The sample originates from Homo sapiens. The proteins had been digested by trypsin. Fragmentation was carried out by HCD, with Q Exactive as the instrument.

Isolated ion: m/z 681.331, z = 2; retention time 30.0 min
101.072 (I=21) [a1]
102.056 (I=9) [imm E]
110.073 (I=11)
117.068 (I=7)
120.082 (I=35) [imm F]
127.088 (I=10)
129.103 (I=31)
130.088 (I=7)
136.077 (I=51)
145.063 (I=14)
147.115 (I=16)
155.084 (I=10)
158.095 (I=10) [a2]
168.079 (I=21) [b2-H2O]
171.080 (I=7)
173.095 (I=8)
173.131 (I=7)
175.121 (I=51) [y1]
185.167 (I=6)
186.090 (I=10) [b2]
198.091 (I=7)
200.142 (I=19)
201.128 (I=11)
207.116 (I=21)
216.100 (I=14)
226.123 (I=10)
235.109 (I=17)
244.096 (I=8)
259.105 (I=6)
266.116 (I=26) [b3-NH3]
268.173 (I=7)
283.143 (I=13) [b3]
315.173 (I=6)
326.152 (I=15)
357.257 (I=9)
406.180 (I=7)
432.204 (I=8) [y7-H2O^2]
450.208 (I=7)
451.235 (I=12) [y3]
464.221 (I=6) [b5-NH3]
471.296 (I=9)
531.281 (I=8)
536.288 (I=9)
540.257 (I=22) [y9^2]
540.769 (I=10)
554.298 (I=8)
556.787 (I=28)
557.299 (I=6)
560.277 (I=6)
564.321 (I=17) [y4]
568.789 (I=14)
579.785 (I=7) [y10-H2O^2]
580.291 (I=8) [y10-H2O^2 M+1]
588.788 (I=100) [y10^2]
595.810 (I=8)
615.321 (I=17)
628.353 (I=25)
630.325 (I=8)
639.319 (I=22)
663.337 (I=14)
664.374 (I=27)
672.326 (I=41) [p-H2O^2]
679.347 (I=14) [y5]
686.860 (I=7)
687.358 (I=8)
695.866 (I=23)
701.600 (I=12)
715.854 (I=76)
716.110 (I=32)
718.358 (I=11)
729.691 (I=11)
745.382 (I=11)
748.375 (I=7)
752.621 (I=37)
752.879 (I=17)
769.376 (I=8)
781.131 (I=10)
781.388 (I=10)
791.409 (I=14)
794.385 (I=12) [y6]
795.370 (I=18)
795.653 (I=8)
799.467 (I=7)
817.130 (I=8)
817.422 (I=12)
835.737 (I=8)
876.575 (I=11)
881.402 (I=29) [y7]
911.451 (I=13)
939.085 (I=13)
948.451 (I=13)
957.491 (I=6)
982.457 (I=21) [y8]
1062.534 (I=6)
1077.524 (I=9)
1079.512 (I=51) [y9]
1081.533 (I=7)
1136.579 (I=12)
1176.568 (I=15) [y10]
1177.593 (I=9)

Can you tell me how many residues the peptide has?
Length: 12 residues.

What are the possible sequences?
QGPPTSDDIFER, 0.99

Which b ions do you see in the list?
b2 and b3.

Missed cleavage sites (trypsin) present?
No site was missed.

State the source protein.
Ornithine aminotransferase, mitochondrial (OAT, P04181), residues 35 to 46.

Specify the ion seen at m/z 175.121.
Assignment for m/z 175.121: y1, i.e. the last residue (R), charge 1+.